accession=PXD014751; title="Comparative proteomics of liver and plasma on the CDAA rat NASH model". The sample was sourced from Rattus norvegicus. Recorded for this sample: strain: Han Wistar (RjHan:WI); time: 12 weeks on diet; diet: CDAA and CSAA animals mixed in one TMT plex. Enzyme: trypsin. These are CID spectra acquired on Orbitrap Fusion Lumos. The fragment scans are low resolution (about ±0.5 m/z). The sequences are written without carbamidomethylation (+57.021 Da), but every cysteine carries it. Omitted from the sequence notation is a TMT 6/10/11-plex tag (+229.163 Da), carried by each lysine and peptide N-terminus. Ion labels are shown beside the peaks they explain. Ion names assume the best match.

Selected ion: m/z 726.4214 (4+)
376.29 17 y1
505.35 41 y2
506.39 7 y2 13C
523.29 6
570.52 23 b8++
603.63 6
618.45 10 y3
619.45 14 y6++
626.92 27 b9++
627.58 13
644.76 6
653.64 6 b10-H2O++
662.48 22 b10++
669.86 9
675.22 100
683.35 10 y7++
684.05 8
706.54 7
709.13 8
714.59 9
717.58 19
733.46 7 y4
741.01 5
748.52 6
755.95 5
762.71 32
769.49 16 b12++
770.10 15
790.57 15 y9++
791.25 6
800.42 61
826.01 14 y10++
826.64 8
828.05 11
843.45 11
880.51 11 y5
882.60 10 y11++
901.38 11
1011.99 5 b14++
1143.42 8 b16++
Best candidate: TILPNEELIADVQKFDIEK
Confidence: very strong, 99%
Monoisotopic mass: 2901.6672 Da
Error: -3.7 ppm
Intensity explained: 42%
Backbone bonds with an ion: 10 of 18
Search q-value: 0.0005
Measured neutral mass: 2901.656 Da